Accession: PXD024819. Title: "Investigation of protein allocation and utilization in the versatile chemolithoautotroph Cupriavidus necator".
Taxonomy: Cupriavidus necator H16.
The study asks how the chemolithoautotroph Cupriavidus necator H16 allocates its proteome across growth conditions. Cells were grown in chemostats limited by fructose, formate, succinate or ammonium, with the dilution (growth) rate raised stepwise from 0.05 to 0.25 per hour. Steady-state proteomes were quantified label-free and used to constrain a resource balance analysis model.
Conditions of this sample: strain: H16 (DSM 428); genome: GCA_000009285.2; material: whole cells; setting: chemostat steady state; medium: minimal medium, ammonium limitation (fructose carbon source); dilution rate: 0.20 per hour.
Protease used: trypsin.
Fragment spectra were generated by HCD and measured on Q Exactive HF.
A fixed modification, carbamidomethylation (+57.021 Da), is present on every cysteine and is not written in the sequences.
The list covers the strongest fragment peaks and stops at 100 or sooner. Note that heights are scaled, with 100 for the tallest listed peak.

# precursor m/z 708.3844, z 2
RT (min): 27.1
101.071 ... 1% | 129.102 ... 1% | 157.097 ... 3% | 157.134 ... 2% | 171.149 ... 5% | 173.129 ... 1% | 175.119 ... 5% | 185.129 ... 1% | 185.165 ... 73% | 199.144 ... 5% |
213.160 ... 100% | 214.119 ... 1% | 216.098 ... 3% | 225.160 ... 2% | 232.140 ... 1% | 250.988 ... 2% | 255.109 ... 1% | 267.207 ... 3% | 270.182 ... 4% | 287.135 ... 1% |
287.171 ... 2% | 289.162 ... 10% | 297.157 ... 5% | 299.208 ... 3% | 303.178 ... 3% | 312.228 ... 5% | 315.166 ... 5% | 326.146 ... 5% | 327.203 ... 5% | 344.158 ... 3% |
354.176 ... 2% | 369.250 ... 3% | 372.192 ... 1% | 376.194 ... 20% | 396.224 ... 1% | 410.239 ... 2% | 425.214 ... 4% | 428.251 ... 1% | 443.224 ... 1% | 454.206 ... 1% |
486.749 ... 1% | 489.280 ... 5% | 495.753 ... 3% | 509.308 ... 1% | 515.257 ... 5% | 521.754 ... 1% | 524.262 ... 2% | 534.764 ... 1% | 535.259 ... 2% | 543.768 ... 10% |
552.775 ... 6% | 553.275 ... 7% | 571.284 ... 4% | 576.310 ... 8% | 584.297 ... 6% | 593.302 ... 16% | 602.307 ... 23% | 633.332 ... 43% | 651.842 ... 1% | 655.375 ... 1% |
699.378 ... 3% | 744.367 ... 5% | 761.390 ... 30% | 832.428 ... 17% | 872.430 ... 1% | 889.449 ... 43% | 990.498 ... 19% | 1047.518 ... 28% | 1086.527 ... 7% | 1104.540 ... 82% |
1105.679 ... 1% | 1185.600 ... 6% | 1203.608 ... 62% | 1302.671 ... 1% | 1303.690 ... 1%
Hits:
1. IVVGGTGAQGSISGGR (prob. 99%)
Mass error: +1.0 ppm
Backbone bonds with an ion: 15 of 15
Source protein: DUF342 domain-containing protein (H16_A0994, Q0KCY4)
Residues: 376-391
Neutral mass: 1414.754 Da
Assigned peaks: 213.160: b2, 1104.540: y13, 185.165: a2, 1203.608: y14, 633.332: y7, 889.449: y10, 761.390: y8, 1047.518: y12, 602.307: y14++, 376.194: y4, 990.498: y11, 832.428: y9, 593.302: y14-H2O++, 543.768: y13-H2O++, 289.162: y3, 576.310: y6, 1086.527: y13-H2O, 553.275: y13++ M+1, 552.775: y13++, 1185.600: y14-H2O, 315.166: int. VGGT, 312.228: b3, 489.280: y5, 199.144: int. VV, 171.149: int. VV-CO, 744.367: y8-NH3, 175.119: y1, 515.257: y12-H2O++, 157.097: int. VG, 495.753: y11++, 369.250: b4, 699.378: p-H2O++, 344.158: int. AQGS, 216.098: int. GGT, 524.262: y12++, 214.119: int. VGG, 232.140: y2, 509.308: b6-H2O, 287.135: int. GTGA, 1302.671: y15, 101.071: immonium Q, 129.102: int. VG-CO, 651.842: y15++, 872.430: y10-NH3, 486.749: y11-H2O++, 655.375: b8, 372.192: y8-H2O++